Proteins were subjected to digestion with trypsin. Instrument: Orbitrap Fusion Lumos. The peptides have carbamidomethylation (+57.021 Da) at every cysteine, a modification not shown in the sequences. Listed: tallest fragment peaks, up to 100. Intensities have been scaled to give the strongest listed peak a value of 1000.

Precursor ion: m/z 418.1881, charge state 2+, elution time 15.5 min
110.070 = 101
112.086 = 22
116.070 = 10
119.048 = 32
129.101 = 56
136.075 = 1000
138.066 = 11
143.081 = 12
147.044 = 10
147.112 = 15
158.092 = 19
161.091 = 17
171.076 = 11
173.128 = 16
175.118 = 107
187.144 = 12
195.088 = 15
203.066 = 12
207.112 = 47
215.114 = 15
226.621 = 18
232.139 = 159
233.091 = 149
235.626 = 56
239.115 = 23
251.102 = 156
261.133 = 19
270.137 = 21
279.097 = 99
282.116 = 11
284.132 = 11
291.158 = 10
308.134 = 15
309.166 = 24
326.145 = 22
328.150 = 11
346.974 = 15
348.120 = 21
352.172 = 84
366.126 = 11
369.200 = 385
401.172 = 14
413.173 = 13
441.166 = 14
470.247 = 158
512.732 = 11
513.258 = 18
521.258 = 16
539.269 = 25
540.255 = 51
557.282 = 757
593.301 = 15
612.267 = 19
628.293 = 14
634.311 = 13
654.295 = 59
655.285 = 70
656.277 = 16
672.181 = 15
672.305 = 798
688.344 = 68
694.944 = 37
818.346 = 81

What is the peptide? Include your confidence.
YDSTHGR
Probability correct: 99%

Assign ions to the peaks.
ion	m/z
y1	175.118
y2	232.139
y3	369.200
y4	470.247
y4^2+	235.626
y5	557.282
y6	672.305
b2	279.097
b3	366.126
y1-NH3	158.092
y2-NH3	215.114
y3-NH3	352.172
y4-H2O^2+	226.621
y5-H2O	539.269
y5-NH3	540.255
y5-H2O^2+	270.137
y6-H2O	654.295
y6-NH3	655.285
b3-H2O	348.120
a2	251.102
int. HG	195.088
int. DS	203.066
int. TH	239.115
int. STH-H2O	308.134
int. STH	326.145
immonium H	110.070
immonium R-NH3	112.086
immonium Y	136.075

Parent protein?
Glyceraldehyde-3-phosphate dehydrogenase (g.26756, A0A1B6H4I5, Cuerna arida), residues 31 to 37.

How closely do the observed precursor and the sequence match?
The computed m/z is 418.1883; the error is therefore -0.5 ppm.

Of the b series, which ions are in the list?
b2 and b3.